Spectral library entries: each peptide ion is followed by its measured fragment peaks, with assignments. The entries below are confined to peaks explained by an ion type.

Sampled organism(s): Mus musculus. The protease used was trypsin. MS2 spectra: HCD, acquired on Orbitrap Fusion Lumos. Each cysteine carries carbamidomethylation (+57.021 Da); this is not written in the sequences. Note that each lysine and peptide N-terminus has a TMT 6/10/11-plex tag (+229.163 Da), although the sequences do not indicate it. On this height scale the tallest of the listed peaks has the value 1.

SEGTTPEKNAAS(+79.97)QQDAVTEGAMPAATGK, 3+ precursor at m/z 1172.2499
141.102 [0.04] (int. PA-CO)
169.097 [0.08] (int. PA)
230.170 [0.85] (tag ion)
240.134 [0.08] (int. PAA)
288.119 [0.05] (int. EGT)
289.208 [0.05] (a1)
317.202 [0.14] (b1)
376.276 [0.19] (y1)
418.250 [0.11] (a2)
433.297 [0.35] (y2)
446.245 [0.21] (b2)
503.266 [0.10] (b3)
534.345 [0.32] (y3)
576.319 [0.09] (a4)
604.314 [0.09] (b4)
605.382 [0.32] (y4)
676.419 [0.10] (y5)
687.351 [0.57] (b5-H2O)
692.880 [0.05] (b9-H2O^2+)
698.403 [0.06] (int. PEKN)
705.361 [0.07] (b5)
755.462 [0.06] (y6-H2O)
769.440 [0.06] (int. PEKNA)
772.920 [0.06] (b11^2+)
773.472 [1.00] (y6)
840.477 [0.05] (int. PEKNAA)
904.513 [0.18] (y7)
931.459 [0.04] (b7)
975.551 [0.06] (y8)
993.002 [0.10] (b15-H3PO4^2+)
993.502 [0.16] (b15-H3PO4^2+ 13C)
1032.570 [0.24] (y9)
1041.989 [0.05] (b15^2+)
1161.613 [0.08] (y10)
1262.659 [0.18] (y11)
1432.760 [0.05] (y13)
Confidence in the match: very likely

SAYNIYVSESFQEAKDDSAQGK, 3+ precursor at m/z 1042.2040
120.081 [0.06] (immonium F)
136.076 [0.18] (immonium Y)
217.082 [0.04] (int. SE)
230.170 [1.00] (tag ion)
235.108 [0.04] (int. AY)
278.113 [0.05] (int. YN)
289.207 [0.06] (a1)
317.202 [0.11] (b1)
360.244 [0.07] (a2)
376.276 [0.22] (y1)
388.239 [0.25] (b2)
433.298 [0.11] (y2)
523.309 [0.10] (a3)
544.329 [0.04] (y3-NH3)
551.304 [0.11] (b3)
561.356 [0.08] (y3)
632.396 [0.04] (y4)
637.349 [0.06] (a4)
665.347 [0.50] (b4)
719.427 [0.16] (y5)
750.435 [0.10] (a5)
778.432 [0.28] (b5)
809.432 [0.05] (y11-NH3^2+)
834.455 [0.11] (y6)
941.494 [0.20] (b6)
1040.566 [0.12] (b7)
Confidence in the match: near certain